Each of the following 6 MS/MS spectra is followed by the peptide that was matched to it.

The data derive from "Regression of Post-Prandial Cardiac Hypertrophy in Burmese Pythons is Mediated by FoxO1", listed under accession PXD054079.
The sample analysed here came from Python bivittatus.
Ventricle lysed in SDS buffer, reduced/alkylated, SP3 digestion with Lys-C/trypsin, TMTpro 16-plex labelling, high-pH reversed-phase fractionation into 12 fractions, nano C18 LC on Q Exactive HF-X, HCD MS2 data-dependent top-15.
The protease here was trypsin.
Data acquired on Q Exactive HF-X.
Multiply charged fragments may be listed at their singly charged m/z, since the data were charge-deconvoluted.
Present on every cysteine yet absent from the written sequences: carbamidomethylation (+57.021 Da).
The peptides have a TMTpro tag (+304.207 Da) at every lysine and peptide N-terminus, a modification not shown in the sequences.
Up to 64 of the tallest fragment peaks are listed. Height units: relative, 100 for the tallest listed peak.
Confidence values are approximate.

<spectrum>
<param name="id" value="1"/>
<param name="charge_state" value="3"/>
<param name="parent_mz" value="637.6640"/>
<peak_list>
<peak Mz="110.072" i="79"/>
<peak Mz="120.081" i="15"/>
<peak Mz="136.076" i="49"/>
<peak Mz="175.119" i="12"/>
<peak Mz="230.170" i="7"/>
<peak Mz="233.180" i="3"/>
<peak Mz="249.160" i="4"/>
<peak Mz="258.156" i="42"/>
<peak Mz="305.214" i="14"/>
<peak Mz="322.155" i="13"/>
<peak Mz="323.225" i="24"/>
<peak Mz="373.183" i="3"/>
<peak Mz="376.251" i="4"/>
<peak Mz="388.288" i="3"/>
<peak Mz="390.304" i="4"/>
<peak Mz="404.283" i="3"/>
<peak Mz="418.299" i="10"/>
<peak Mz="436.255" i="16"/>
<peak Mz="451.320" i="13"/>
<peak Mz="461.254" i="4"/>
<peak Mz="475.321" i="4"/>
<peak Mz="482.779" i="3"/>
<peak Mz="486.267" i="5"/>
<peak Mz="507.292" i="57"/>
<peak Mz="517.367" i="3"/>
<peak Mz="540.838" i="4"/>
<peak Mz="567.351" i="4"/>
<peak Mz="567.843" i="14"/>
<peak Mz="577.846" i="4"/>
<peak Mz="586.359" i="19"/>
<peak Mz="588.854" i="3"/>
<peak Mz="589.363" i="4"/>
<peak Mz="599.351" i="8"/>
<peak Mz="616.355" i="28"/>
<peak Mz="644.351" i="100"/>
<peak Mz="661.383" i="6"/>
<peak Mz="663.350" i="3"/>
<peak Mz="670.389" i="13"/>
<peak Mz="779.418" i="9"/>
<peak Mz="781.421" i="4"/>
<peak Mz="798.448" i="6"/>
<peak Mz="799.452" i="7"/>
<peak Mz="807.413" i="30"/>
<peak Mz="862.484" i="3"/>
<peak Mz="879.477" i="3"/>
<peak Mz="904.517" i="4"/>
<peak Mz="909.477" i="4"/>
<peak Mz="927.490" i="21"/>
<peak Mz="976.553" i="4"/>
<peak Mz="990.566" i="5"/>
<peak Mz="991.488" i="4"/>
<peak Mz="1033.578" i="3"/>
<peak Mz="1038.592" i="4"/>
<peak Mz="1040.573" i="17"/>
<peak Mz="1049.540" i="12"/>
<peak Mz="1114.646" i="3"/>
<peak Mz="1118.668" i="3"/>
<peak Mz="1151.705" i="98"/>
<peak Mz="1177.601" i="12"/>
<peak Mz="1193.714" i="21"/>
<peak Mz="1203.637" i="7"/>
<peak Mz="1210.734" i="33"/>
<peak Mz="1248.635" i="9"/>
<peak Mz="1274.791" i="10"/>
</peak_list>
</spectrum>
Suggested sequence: MAHYLEQALLDM[Oxidation]R
Estimated confidence: 0.99
Runners-up: none in contention
Bond coverage: 10 of 12; Source protein: Carnitine O-acetyltransferase (CRAT, A0A9F2RDZ1); Measured neutral mass: 1909.970 Da; Residues the ladder does not order: L9-D11
Peak assignments:
m/z 175.119: y1
m/z 322.155: y2
m/z 663.350: y5
m/z 991.488: y8
m/z 436.255: b1
m/z 507.292: b2
m/z 644.351: b3
m/z 807.413: b4
m/z 1049.540: b6
m/z 1177.601: b7
m/z 1248.635: b8
m/z 258.156: y2-CH4SO
m/z 373.183: y3-CH4SO
m/z 486.267: y4-CH4SO
m/z 599.351: y5-CH4SO
m/z 670.389: y6-CH4SO
m/z 798.448: y7-CH4SO
m/z 927.490: y8-CH4SO
m/z 1040.573: y9-CH4SO
m/z 1203.637: y10-CH4SO
m/z 616.355: a3
m/z 779.418: a4
m/z 110.072: Imm-H
m/z 136.076: Imm-Y
m/z 305.214: cleaved tag

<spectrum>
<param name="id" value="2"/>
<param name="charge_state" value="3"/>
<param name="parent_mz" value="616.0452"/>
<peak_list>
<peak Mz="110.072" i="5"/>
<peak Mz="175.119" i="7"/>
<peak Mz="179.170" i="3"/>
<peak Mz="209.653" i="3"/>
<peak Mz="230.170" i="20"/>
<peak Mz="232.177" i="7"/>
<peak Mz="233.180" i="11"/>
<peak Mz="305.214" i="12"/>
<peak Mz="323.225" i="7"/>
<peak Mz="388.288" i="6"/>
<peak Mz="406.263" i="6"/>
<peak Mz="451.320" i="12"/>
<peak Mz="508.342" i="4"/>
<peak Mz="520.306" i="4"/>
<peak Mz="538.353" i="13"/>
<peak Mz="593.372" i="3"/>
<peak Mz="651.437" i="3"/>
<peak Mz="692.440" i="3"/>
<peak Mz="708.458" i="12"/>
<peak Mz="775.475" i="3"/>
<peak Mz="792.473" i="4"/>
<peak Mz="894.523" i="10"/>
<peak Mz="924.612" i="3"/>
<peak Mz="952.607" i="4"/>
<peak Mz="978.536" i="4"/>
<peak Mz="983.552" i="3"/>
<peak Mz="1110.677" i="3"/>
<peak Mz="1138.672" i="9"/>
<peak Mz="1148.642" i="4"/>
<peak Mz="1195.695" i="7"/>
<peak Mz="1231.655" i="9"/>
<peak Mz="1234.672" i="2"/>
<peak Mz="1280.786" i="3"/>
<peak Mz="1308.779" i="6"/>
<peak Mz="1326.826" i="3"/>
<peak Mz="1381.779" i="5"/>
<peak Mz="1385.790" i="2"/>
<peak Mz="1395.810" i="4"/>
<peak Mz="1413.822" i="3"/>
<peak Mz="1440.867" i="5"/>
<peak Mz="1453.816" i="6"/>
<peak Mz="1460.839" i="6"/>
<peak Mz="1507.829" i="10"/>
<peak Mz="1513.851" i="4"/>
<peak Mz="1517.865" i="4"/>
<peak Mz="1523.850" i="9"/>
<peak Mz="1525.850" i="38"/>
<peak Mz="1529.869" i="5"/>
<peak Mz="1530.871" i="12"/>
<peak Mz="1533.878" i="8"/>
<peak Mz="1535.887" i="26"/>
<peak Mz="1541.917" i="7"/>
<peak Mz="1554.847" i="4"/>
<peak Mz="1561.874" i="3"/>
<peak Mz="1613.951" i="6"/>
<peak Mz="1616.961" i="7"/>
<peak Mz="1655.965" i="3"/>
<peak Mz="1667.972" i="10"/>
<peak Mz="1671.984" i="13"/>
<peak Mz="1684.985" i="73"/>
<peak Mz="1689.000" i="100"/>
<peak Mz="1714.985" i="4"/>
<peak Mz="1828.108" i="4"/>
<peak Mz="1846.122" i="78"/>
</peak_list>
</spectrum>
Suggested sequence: TNKGEGLSK
Estimated confidence: 0.90
Runners-up: none in contention
Bond coverage: 7 of 8; Source protein: Hematopoietic progenitor cell antigen CD34 (CD34, A0A9F2NIE5); Measured neutral mass: 1845.114 Da; Residues the ladder does not order: G4-E5
Peak assignments:
m/z 451.320: y1
m/z 538.353: y2
m/z 651.437: y3
m/z 708.458: y4
m/z 894.523: y6
m/z 1326.826: y7
m/z 1440.867: y8
m/z 406.263: b1
m/z 520.306: b2
m/z 952.607: b3
m/z 1138.672: b5
m/z 1195.695: b6
m/z 1308.779: b7
m/z 1395.810: b8
m/z 924.612: a3
m/z 1110.677: a5
m/z 1280.786: a7
m/z 1846.122: precursor
m/z 305.214: cleaved tag

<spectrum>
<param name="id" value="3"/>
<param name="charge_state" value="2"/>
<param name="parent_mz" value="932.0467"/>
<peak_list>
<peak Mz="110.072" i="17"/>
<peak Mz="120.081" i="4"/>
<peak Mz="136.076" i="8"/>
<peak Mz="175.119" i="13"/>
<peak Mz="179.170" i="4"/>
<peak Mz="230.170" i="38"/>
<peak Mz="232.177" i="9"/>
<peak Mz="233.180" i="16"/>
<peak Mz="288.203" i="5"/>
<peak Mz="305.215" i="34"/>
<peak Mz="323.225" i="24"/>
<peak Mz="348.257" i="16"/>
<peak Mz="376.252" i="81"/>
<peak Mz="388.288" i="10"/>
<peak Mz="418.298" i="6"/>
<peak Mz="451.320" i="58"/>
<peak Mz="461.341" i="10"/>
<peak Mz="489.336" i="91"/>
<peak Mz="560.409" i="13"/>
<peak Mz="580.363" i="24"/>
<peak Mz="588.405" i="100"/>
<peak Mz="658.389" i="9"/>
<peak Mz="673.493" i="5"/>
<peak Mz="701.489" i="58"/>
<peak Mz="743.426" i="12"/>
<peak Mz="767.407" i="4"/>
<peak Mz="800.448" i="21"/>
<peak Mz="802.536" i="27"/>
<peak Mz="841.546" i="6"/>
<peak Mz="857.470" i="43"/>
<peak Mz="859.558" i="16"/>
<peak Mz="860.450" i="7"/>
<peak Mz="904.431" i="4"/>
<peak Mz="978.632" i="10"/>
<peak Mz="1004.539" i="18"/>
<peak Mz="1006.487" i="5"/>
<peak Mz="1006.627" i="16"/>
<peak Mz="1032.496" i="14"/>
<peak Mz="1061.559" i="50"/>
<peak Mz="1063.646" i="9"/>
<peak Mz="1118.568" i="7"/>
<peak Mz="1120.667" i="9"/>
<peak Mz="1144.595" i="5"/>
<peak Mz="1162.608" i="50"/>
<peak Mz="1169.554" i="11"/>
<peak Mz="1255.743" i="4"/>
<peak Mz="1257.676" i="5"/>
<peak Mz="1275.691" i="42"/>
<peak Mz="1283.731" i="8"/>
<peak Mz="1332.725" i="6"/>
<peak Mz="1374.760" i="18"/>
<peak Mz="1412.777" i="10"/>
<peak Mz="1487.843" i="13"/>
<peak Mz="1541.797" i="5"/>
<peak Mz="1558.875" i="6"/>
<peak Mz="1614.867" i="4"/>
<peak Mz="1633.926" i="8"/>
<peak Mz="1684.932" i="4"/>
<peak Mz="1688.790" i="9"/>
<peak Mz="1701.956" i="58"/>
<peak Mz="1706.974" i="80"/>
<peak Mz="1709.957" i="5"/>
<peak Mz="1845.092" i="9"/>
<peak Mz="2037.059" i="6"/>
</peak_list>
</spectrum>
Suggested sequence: ALVLTGFGGYEK
Estimated confidence: 0.99
Runners-up: none in contention
Bond coverage: 11 of 11; Source protein: Synaptic vesicle membrane protein VAT-1 homolog isoform X2 (VAT1, A0A9F5IHX6); Measured neutral mass: 1862.079 Da; Residues the ladder does not order: none
Peak assignments:
m/z 451.320: y1
m/z 580.363: y2
m/z 743.426: y3
m/z 800.448: y4
m/z 857.470: y5
m/z 1004.539: y6
m/z 1061.559: y7
m/z 1162.608: y8
m/z 1275.691: y9
m/z 1374.760: y10
m/z 1487.843: y11
m/z 376.252: b1
m/z 489.336: b2
m/z 588.405: b3
m/z 701.489: b4
m/z 802.536: b5
m/z 859.558: b6
m/z 1006.627: b7
m/z 1063.646: b8
m/z 1120.667: b9
m/z 1283.731: b10
m/z 1412.777: b11
m/z 1144.595: y8-H2O
m/z 1257.676: y9-H2O
m/z 841.546: b6-H2O
m/z 348.257: a1
m/z 461.341: a2
m/z 560.409: a3
m/z 673.493: a4
m/z 978.632: a7
m/z 1255.743: a10
m/z 120.081: Imm-F
m/z 136.076: Imm-Y
m/z 305.215: cleaved tag

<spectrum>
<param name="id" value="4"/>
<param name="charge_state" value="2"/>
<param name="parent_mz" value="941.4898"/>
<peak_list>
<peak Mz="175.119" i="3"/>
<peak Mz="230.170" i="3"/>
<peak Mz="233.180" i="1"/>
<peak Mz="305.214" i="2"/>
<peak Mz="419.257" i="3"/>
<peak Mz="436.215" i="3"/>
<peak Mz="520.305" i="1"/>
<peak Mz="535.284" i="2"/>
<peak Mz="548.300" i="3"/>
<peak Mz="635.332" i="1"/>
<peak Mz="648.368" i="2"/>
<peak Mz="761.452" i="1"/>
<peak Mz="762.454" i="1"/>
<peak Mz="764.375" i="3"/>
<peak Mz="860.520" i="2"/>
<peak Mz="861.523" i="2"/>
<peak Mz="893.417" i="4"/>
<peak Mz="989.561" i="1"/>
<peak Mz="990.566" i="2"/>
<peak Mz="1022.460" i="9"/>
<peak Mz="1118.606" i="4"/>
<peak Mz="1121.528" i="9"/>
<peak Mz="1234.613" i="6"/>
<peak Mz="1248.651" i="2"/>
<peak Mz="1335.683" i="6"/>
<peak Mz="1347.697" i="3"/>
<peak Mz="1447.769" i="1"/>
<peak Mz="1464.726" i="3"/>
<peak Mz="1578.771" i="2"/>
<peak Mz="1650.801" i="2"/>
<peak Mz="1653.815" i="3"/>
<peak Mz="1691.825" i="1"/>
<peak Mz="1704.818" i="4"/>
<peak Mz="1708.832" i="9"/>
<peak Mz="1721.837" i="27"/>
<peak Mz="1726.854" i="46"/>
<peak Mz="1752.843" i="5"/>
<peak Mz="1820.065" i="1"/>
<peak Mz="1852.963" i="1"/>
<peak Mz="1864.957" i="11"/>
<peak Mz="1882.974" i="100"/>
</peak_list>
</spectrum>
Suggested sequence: NESEEEVLLVSSSR
Estimated confidence: 0.99
Runners-up: none in contention
Bond coverage: 11 of 13; Source protein: diphosphoinositol-polyphosphate diphosphatase (NUDT3, A0A9F2R9X8); Measured neutral mass: 1880.965 Da; Residues the ladder does not order: none
Peak assignments:
m/z 175.119: y1
m/z 436.215: y4
m/z 535.284: y5
m/z 648.368: y6
m/z 761.452: y7
m/z 860.520: y8
m/z 989.561: y9
m/z 1118.606: y10
m/z 419.257: b1
m/z 548.300: b2
m/z 635.332: b3
m/z 764.375: b4
m/z 893.417: b5
m/z 1022.460: b6
m/z 1121.528: b7
m/z 1234.613: b8
m/z 1347.697: b9
m/z 520.305: a2
m/z 305.214: cleaved tag

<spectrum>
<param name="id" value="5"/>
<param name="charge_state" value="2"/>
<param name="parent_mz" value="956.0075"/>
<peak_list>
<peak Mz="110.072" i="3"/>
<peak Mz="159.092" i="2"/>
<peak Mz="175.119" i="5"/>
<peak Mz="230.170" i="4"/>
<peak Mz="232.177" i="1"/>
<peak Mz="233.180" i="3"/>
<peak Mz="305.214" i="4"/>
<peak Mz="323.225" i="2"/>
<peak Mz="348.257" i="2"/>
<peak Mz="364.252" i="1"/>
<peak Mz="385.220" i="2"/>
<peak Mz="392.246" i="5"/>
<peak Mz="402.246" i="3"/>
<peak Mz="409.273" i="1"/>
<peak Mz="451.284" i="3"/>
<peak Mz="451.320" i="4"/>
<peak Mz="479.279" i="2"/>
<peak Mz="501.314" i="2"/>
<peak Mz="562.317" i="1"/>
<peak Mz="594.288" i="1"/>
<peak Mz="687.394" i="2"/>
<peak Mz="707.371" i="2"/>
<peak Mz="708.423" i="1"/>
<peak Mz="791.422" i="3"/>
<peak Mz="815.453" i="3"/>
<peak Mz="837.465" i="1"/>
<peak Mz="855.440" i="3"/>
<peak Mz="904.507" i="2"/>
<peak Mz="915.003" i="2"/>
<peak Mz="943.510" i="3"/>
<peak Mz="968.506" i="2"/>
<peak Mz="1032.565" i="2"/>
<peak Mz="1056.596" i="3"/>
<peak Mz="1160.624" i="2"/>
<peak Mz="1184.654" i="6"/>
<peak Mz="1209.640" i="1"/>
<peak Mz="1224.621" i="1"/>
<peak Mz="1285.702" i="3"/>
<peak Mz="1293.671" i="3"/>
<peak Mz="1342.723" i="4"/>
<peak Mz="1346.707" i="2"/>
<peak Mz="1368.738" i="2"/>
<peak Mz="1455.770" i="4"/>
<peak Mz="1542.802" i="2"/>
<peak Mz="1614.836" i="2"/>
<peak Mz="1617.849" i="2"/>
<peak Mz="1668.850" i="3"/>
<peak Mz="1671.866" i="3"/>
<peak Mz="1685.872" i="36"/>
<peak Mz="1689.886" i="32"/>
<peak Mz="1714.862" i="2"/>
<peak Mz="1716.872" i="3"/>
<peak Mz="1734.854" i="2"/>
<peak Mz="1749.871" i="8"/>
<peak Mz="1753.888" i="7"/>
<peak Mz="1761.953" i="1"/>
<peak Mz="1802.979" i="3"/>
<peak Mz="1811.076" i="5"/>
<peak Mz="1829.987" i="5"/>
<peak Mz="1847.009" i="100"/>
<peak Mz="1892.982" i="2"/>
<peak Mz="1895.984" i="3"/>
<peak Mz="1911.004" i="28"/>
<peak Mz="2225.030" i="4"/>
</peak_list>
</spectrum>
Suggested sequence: SSM[Oxidation]TQLQQWVNLR
Estimated confidence: 0.90
Runners-up: none in contention
Bond coverage: 11 of 12; Source protein: Pleckstrin homology domain-containing family A member 6 (PLEKHA6, A0A9F5IS43); Measured neutral mass: 1910.000 Da; Residues the ladder does not order: N11-L12
Peak assignments:
m/z 175.119: y1
m/z 402.246: y3
m/z 501.314: y4
m/z 687.394: y5
m/z 815.453: y6
m/z 943.510: y7
m/z 1056.596: y8
m/z 1184.654: y9
m/z 1285.702: y10
m/z 392.246: b1
m/z 479.279: b2
m/z 968.506: b6
m/z 1224.621: b8
m/z 385.220: y3-NH3
m/z 1368.738: y11-CH4SO
m/z 1455.770: y12-CH4SO
m/z 562.317: b3-CH4SO
m/z 791.422: b5-CH4SO
m/z 904.507: b6-CH4SO
m/z 1032.565: b7-CH4SO
m/z 1160.624: b8-CH4SO
m/z 1346.707: b9-CH4SO
m/z 364.252: a1
m/z 451.284: a2
m/z 1911.004: precursor
m/z 159.092: Imm-W
m/z 305.214: cleaved tag

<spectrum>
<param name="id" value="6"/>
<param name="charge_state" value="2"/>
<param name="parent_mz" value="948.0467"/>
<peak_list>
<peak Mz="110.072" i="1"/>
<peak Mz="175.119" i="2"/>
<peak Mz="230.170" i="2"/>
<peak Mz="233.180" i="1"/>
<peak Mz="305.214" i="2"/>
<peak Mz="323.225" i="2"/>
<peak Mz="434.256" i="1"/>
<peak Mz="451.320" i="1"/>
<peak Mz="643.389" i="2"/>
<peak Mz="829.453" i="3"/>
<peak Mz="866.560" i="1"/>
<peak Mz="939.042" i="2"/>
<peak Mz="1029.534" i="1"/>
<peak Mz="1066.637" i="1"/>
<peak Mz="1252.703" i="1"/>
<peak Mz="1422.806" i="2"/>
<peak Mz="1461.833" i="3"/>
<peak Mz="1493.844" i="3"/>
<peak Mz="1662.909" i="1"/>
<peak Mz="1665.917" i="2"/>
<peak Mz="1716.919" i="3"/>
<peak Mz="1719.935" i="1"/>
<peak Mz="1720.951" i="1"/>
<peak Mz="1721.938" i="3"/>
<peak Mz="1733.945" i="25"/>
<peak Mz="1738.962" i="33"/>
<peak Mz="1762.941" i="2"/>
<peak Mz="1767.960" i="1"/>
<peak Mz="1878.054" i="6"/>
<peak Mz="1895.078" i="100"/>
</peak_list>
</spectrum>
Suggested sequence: EKAEGEVAALNR
Estimated confidence: 0.90
Runners-up: none in contention
Bond coverage: 7 of 11; Source protein: Tropomyosin alpha-4 chain isoform X3 (LOC103049418, A0A9F5IIS1); Measured neutral mass: 1894.079 Da; Residues the ladder does not order: A3-E4, G5-E6, V7-A8, L10-N11
Peak assignments:
m/z 175.119: y1
m/z 643.389: y6
m/z 829.453: y8
m/z 1029.534: y10
m/z 1461.833: y11
m/z 434.256: b1
m/z 866.560: b2
m/z 1066.637: b4
m/z 1252.703: b6
m/z 1422.806: b8
m/z 1493.844: b9
m/z 939.042: precursor-H2O^2
m/z 1895.078: precursor
m/z 305.214: cleaved tag